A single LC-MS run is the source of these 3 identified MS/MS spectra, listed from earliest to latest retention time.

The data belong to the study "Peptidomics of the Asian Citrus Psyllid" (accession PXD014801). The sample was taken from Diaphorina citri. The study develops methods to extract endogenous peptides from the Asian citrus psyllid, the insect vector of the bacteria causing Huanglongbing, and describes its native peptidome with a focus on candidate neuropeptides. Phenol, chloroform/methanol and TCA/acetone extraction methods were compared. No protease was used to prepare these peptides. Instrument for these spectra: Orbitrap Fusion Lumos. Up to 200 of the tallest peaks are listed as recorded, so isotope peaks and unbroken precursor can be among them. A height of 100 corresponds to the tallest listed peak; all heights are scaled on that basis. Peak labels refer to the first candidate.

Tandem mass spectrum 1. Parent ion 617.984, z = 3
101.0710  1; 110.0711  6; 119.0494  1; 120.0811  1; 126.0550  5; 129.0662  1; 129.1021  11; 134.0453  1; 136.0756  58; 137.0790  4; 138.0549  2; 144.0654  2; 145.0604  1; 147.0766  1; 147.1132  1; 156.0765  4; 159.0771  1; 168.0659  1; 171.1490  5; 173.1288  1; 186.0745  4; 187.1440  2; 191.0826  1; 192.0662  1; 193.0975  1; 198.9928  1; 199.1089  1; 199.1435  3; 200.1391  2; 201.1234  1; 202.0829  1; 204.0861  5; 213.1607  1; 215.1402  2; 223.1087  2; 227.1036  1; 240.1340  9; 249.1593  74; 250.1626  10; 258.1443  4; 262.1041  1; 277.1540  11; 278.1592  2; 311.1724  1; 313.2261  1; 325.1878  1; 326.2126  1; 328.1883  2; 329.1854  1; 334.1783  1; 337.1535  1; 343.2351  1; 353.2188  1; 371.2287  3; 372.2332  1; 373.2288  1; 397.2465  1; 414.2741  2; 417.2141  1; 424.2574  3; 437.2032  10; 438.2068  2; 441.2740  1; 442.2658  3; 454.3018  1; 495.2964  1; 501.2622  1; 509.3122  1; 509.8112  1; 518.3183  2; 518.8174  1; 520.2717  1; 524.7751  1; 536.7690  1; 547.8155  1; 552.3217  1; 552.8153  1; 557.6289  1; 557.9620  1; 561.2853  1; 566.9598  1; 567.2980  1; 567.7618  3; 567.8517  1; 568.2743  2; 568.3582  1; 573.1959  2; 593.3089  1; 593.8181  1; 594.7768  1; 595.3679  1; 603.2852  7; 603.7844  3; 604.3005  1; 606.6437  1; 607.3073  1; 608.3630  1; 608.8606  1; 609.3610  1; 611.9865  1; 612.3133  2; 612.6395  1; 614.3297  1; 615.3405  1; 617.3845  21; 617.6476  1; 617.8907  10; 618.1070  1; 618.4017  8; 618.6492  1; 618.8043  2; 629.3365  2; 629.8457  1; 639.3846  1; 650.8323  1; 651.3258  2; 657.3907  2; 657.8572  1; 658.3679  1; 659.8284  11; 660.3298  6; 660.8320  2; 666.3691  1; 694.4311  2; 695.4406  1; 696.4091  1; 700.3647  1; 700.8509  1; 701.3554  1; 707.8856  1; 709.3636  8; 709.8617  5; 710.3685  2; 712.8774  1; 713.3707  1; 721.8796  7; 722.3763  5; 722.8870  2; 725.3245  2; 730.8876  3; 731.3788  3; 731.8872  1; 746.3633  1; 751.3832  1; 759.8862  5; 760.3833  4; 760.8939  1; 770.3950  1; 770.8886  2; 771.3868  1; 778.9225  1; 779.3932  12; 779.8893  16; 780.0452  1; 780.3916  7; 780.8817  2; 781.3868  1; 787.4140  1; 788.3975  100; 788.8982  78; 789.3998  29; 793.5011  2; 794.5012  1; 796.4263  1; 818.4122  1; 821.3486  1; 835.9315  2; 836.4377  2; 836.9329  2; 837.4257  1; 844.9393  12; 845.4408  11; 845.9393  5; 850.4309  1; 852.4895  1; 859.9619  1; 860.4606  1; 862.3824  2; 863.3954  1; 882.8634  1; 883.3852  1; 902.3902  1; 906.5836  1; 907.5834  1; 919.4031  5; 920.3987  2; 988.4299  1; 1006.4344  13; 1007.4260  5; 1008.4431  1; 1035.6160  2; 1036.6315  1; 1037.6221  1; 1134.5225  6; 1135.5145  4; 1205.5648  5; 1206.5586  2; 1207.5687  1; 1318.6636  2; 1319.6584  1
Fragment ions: 134.0453 (y1) | 262.1041 (y2) | 725.3245 (y6) | 862.3824 (y7) | 919.4031 (y8) | 1006.4344 (y9) | 1134.5225 (y10) | 567.7618 (y10++) | 1205.5648 (y11) | 603.2852 (y11++) | 1318.6636 (y12) | 659.8284 (y12++) | 709.3636 (y13++) | 759.8862 (y14++) | 788.3975 (y15++) | 844.9393 (y16++) | 277.1540 (b2) | 334.1783 (b3) | 859.9619 (b16++) | 902.3902 (y8-NH3) | 988.4299 (y9-H2O) | 594.7768 (y11-NH3++) | 650.8323 (y12-H2O++) | 651.3258 (y12-NH3++) | 700.3647 (y13-H2O++) | 700.8509 (y13-NH3++) | 751.3832 (y14-NH3++) | 779.3932 (y15-H2O++) | 779.8893 (y15-NH3++) | 835.9315 (y16-H2O++) | 836.4377 (y16-NH3++) | 417.2141 (b4-H2O) | 787.4140 (b15-NH3++) | 249.1593 (a2) | 611.9865 (prec-H2O+++) | 612.3133 (prec-NH3+++) | 145.0604 (internal-SG) | 159.0771 (internal-GT) | 173.1288 (internal-TV-CO) | 200.1391 (internal-AK) | 201.1234 (internal-TV) | 213.1607 (internal-VL) | 240.1340 (internal-GTV-H2O) | 258.1443 (internal-GTV) | 313.2261 (internal-LAK) | 371.2287 (internal-IGTV) | 101.0710 (Imm-Q) | 110.0711 (Imm-H) | 136.0756 (Imm-Y) | 137.0790 (Imm-Y isotope) | 250.1626 (a2 isotope) | 278.1592 (b2 isotope) | 372.2332 (internal-IGTV isotope) | 603.7844 (y11++ isotope) | 660.3298 (y12++ isotope) | 660.8320 (y12++ 2nd isotope) | 709.8617 (y13++ isotope) | 710.3685 (y13++ 2nd isotope) | 760.3833 (y14++ isotope) | 780.3916 (y15-NH3++ isotope) | 788.8982 (y15++ isotope) | 789.3998 (y15++ 2nd isotope) | 836.9329 (y16-NH3++ isotope) | 845.4408 (y16++ isotope) | 845.9393 (y16++ 2nd isotope) | 860.4606 (b16++ isotope) | 920.3987 (y8 isotope) | 1206.5586 (y11 isotope) | 1207.5687 (y11 2nd isotope) | 1319.6584 (y12 isotope)
Putative peptide: YIGTVLAKSGHRSYGQD (99%)
Calculated mass: 1850.9275 Da | Backbone bonds with an ion: 13 of 16

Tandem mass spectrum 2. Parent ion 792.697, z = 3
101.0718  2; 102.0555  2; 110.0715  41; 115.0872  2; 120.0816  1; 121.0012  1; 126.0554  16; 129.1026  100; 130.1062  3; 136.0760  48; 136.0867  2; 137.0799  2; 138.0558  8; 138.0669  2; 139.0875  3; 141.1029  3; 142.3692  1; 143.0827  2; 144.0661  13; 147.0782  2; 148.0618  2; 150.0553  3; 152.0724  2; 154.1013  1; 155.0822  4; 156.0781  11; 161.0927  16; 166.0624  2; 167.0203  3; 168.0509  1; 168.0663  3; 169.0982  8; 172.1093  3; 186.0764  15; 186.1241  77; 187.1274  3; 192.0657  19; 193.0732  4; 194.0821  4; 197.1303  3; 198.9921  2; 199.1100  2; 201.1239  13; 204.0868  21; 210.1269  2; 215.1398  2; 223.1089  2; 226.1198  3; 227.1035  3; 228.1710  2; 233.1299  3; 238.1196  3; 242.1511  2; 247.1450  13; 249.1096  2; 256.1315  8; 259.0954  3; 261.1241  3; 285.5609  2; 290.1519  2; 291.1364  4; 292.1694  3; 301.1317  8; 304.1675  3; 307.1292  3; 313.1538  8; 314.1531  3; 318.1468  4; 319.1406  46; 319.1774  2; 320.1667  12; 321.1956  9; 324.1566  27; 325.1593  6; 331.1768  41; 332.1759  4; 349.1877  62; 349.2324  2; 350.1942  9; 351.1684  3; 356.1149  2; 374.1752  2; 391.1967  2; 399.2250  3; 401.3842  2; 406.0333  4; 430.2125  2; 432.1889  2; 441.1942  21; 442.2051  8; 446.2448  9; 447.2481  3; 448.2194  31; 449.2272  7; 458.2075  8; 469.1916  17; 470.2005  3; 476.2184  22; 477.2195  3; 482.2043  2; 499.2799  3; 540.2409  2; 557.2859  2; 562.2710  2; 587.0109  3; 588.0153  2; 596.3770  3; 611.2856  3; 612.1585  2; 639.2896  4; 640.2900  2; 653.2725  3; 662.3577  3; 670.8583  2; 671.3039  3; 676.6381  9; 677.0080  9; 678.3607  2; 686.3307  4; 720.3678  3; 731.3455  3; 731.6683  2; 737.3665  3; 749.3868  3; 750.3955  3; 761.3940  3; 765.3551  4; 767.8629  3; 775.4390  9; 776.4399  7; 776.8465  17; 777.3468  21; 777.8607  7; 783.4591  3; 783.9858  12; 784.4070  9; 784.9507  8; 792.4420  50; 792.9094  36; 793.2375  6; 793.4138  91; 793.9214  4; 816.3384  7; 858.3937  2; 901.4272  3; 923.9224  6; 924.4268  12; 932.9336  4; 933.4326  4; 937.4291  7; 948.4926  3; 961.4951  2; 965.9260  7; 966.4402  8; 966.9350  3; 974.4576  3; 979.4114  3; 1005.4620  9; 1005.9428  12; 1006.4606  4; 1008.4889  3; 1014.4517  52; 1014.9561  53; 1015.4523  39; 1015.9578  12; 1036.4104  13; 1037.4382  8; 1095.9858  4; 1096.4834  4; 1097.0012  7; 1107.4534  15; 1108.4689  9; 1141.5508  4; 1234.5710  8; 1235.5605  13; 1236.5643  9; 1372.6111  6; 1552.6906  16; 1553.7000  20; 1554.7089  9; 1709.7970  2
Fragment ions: 319.1406 (y2) | 482.2043 (y3) | 653.2725 (y5) | 816.3384 (y6) | 979.4114 (y7) | 1036.4104 (y8) | 1107.4534 (y9) | 1235.5605 (y10) | 1552.6906 (y13) | 776.8465 (y13++) | 858.3937 (y14++) | 937.4291 (y16++) | 965.9260 (y17++) | 1014.4517 (y18++) | 676.6381 (y18+++) | 1095.9858 (y19++) | 186.1241 (b2) | 349.1877 (b3) | 446.2448 (b4) | 1141.5508 (b11) | 301.1317 (y2-H2O) | 1005.4620 (y18-H2O++) | 1005.9428 (y18-NH3++) | 169.0982 (b2-NH3) | 331.1768 (b3-H2O) | 562.2710 (b11-H2O++) | 321.1956 (a3) | 155.0822 (internal-PG) | 233.1299 (internal-YP-CO) | 238.1196 (internal-PGT-H2O) | 256.1315 (internal-PGT) | 261.1241 (internal-YP) | 313.1538 (internal-PGTG) | 318.1468 (internal-YPG) | 476.2184 (internal-PGTGY) | 110.0715 (Imm-H) | 136.0760 (Imm-Y) | 137.0799 (Imm-Y isotope) | 187.1274 (b2 isotope) | 350.1942 (b3 isotope) | 447.2481 (b4 isotope) | 477.2195 (internal-PGTGY isotope) | 777.3468 (y13++ isotope) | 1014.9561 (y18++ isotope) | 1015.4523 (y18++ 2nd isotope) | 1015.9578 (y18++ 3rd isotope) | 1096.4834 (y19++ isotope) | 1236.5643 (y10 isotope) | 1553.7000 (y13 isotope) | 1554.7089 (y13 2nd isotope)
Putative peptide: GKYPGTGYPGYKAGYYNGYHY (99%)
Calculated mass: 2375.0647 Da | Backbone bonds with an ion: 14 of 20 | Source protein: Prisilkin-39-like (LOC103518540, A0A1S3DIT0)

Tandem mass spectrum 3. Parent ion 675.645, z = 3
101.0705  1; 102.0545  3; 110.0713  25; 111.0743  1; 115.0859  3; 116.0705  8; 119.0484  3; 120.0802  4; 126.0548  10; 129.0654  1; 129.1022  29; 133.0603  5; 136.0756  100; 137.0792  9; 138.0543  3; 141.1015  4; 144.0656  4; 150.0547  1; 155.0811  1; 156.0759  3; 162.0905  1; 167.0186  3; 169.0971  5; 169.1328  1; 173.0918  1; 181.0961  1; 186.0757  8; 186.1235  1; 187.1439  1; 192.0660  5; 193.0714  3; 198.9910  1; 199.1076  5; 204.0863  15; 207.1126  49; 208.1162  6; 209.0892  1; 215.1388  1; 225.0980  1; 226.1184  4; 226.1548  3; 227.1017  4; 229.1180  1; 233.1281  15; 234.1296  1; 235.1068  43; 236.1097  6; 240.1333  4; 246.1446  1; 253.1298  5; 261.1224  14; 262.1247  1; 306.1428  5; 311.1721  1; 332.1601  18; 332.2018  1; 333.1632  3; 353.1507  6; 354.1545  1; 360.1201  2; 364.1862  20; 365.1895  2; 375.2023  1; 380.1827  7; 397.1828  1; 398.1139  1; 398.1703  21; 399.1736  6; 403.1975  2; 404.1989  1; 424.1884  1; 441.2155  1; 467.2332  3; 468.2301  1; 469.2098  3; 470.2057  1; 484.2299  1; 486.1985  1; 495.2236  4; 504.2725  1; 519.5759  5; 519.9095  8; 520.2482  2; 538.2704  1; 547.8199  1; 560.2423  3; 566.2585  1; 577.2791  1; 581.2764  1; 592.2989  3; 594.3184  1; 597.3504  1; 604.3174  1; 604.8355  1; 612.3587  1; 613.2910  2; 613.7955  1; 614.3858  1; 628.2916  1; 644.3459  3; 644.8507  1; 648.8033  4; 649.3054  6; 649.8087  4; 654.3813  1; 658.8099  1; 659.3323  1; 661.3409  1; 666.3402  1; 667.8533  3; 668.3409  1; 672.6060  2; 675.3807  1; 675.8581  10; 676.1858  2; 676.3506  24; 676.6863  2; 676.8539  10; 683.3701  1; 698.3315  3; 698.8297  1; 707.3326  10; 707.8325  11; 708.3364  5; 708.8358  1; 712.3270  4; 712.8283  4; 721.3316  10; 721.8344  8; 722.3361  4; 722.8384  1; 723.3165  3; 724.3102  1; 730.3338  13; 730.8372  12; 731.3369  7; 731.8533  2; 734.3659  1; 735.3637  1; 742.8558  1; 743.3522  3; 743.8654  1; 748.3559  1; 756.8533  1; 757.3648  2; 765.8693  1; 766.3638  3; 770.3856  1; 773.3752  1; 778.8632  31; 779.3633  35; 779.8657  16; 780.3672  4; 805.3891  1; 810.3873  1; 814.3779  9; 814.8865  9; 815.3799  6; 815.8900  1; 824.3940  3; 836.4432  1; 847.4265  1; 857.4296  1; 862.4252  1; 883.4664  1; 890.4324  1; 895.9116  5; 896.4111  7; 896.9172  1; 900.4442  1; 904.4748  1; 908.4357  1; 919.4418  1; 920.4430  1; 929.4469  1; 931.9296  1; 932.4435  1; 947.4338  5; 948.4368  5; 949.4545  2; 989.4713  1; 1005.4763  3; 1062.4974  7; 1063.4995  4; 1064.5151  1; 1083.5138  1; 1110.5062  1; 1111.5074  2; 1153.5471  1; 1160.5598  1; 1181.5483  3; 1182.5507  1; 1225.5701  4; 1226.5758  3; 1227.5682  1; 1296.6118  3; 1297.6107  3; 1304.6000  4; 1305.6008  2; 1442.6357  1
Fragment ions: 116.0705 (y1) | 253.1298 (y2) | 397.1828 (y4) | 560.2423 (y5) | 723.3165 (y6) | 1005.4763 (y9) | 1062.4974 (y10) | 1225.5701 (y11) | 613.2910 (y11++) | 1296.6118 (y12) | 648.8033 (y12++) | 730.3338 (y13++) | 778.8632 (y14++) | 814.3779 (y15++) | 895.9116 (y16++) | 235.1068 (b2) | 398.1703 (b3) | 469.2098 (b4) | 566.2585 (b5) | 353.1507 (y6-H2O++) | 1442.6357 (y13-NH3) | 721.3316 (y13-H2O++) | 207.1126 (a2) | 441.2155 (a4) | 141.1015 (internal-AP-CO) | 155.0811 (internal-GP) | 169.0971 (internal-AP) | 225.0980 (internal-SH) | 226.1548 (internal-PK) | 233.1281 (internal-PY-CO) | 261.1224 (internal-PY) | 306.1428 (internal-AYA) | 332.1601 (internal-YAP) | 403.1975 (internal-AYAP) | 495.2236 (internal-YAPY) | 110.0713 (Imm-H) | 136.0756 (Imm-Y) | 111.0743 (Imm-H isotope) | 137.0792 (Imm-Y isotope) | 208.1162 (a2 isotope) | 234.1296 (internal-PY-CO isotope) | 236.1097 (b2 isotope) | 262.1247 (internal-PY isotope) | 333.1632 (internal-YAP isotope) | 399.1736 (b3 isotope) | 404.1989 (internal-AYAP isotope) | 613.7955 (y11++ isotope) | 649.3054 (y12++ isotope) | 649.8087 (y12++ 2nd isotope) | 721.8344 (y13-H2O++ isotope) | 722.3361 (y13-H2O++ 2nd isotope) | 722.8384 (y13-H2O++ 3rd isotope) | 730.8372 (y13++ isotope) | 731.3369 (y13++ 2nd isotope) | 779.3633 (y14++ isotope) | 779.8657 (y14++ 2nd isotope) | 780.3672 (y14++ 3rd isotope) | 814.8865 (y15++ isotope) | 896.4111 (y16++ isotope) | 896.9172 (y16++ 2nd isotope) | 1063.4995 (y10 isotope) | 1226.5758 (y11 isotope) | 1297.6107 (y12 isotope)
Putative peptide: YAYAPYAYGGPKYYGSHP (99%)
Calculated mass: 2023.9105 Da | Backbone bonds with an ion: 13 of 17 | Source protein: Cuticle protein 12.5-like (LOC103520723, A0A3Q0JK44)